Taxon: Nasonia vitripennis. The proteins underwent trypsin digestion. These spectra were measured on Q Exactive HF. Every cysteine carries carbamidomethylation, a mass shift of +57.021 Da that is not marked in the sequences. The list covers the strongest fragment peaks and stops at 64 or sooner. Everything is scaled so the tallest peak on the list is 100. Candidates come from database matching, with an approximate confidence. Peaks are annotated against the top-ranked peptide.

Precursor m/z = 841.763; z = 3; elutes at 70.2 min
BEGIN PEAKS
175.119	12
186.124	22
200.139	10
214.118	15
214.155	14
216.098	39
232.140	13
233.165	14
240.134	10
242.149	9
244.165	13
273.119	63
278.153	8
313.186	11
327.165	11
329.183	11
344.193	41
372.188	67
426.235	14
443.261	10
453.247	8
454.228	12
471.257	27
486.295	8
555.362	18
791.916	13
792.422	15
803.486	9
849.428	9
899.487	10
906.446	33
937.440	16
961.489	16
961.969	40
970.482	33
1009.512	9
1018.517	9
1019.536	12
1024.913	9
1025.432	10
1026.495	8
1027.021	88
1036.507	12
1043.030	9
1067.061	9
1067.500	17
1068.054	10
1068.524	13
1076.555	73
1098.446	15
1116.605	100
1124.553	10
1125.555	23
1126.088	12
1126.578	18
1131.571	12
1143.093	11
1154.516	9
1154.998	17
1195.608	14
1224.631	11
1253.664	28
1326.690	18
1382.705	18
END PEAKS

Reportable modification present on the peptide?
The answer is no.

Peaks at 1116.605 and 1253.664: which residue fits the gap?
The gap amounts to 137.059; the matching residue is histidine (H) at residue mass 137.059.

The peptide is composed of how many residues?
23 residues.

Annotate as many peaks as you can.
y1	175.119
y2	232.140
y5	555.362
y10	1116.605
y11	1253.664
y12	1382.705
y14++	791.916
y15++	849.428
y16++	906.446
y17++	970.482
y18++	1027.021
y19++	1076.555
y20++	1126.088
b3	273.119
b4	372.188
b5	471.257
y17-NH3++	961.969
y18-NH3++	1018.517
b5-H2O	453.247
b5-NH3	454.228
b11-NH3	1124.553
a4	344.193
a5	443.261
int NV-CO	186.124
int NV	214.118
int IQ-CO	214.155
int IQ	242.149
int NVV	313.186
y14++ M+1	792.422

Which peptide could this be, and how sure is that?
SANVVIQNDSIEHPSEFTPLIGR
P(correct): 99%

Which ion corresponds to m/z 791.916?
m/z 791.916 is identified as y14++, representing the last 14 residues (SIEHPSEFTPLIGR), charge 2+.

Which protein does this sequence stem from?
Proteasome-associated protein ECM29 homolog (A0A7M7LVE9), residues 595 to 617; it is shared, with other genes numbering 1.

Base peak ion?
The peak at m/z 1116.605 is y10: the last 10 residues (PSEFTPLIGR), charge 1+.